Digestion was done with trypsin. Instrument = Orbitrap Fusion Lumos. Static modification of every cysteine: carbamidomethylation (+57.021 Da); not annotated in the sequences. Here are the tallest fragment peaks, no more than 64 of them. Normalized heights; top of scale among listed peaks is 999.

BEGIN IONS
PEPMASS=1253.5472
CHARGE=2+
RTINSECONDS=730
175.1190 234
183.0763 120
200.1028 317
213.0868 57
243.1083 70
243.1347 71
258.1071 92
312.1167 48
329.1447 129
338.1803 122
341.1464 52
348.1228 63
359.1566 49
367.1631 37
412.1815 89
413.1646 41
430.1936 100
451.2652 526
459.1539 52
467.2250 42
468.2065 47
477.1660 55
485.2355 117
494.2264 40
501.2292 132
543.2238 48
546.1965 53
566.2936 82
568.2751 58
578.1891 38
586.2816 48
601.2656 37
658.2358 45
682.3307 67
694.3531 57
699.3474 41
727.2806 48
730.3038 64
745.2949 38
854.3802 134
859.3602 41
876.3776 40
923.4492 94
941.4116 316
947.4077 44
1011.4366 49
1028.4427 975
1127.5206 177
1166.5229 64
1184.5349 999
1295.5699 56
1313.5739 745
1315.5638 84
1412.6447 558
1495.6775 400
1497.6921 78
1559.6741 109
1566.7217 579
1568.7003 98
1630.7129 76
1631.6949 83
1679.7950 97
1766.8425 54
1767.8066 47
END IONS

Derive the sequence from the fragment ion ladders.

A neutral mass of 2505.080 Da follows from the precursor at m/z 1253.5472 with charge 2+.

For the y series, read from the C-terminus and start from water plus a proton (19.018):
y1 175.1190: +156.1012 = R
y2 338.1803: +163.0613 = Y
y3 451.2652: +113.0849 = L/I
y4 566.2936: +115.0284 = D
y5 694.3531: +128.0595 = Q
y6 854.3802: +160.0271 = C(+57.02)
y7 941.4116: +87.0314 = S
y8 1028.4427: +87.0311 = S
y9 1127.5206: +99.0779 = V
y10 1184.5349: +57.0143 = G
y11 1313.5739: +129.0390 = E
y12 1412.6447: +99.0708 = V
y13 1559.6741: +147.0294 = M(+15.99)
y14 1630.7129: +71.0388 = A
Subtract the last y ion from the whole peptide (MH+): 875.37 = a gap, not read here

For the b series, read from the N-terminus and start from a proton (1.007):
b2 200.1028: +199.0955 = a gap that could be A + Q
b3 329.1447: +129.0419 = E
b4 430.1936: +101.0489 = T
b 876.3776: +446.1840 = a gap, not read here
b 947.4077: +71.0301 = A

Together the steps give (199.0955 Da)ET(446.1840 Da)AM[Oxidation]VEGVSSCQDLYR, with each open stretch written as its mass. Each L may be isoleucine.

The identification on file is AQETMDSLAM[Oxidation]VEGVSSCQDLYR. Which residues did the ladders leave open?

Gap 199.0955 -> AQ (199.096)
Gap 446.1840 -> MDSL (446.184)
Whole peptide: calculated 2505.082 Da, measured 2505.080.

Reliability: 99%
Peak annotations: 1184.5349 is y10+, 1028.4427 is y8+, 1313.5739 is y11+, 1566.7217 is y14-CH4SO+, 1412.6447 is y12+, 451.2652 is y3+, 1495.6775 is y13-CH4SO+, 200.1028 is b2+, 941.4116 is y7+, 175.1190 is y1+, 1127.5206 is y9+, 854.3802 is y6+, 329.1447 is b3+, 338.1803 is y2+, 183.0763 is b2-NH3+, 1559.6741 is y13+, 430.1936 is b4+, 1679.7950 is y15-CH4SO+, 258.1071 is int QE, 412.1815 is b4-H2O+, 566.2936 is y4+, 1630.7129 is y14+, 1166.5229 is y10-H2O+, 348.1228 is int TMD, 694.3531 is y5+, 1295.5699 is y11-H2O+, 477.1660 is int ETMD, 1766.8425 is y16-CH4SO+, 341.1464 is int QET-H2O, 359.1566 is int QET, 543.2238 is b5-H2O+, 312.1167 is b3-NH3+, 947.4077 is b9+, 413.1646 is b4-NH3+, 876.3776 is b8+